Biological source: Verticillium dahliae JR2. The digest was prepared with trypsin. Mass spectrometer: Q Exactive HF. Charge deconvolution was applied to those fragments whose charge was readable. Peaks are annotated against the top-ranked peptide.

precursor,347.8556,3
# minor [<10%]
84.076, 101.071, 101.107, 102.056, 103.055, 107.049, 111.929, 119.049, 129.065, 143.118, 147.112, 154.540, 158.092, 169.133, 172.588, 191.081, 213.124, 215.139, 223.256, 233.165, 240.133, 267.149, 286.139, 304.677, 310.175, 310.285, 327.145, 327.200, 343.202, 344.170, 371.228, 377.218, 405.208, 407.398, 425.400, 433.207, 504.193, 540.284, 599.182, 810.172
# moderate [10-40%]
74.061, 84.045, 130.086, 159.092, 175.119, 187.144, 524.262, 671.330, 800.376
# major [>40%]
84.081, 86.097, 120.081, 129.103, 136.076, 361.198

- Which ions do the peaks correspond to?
  immonium E-H2O: 84.045
immonium K-NH3: 84.081
immonium L/I: 86.097
immonium K: 101.107
immonium E: 102.056
immonium F: 120.081
immonium Y: 136.076
y1-NH3: 158.092
immonium W: 159.092
y2-NH3++: 172.588
y1: 175.119
y2-NH3: 344.170
y2: 361.198
b3: 371.228
y3: 524.262
y4: 671.330
y5: 800.376

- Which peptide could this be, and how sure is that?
  IKEFYWR
Probability: 99%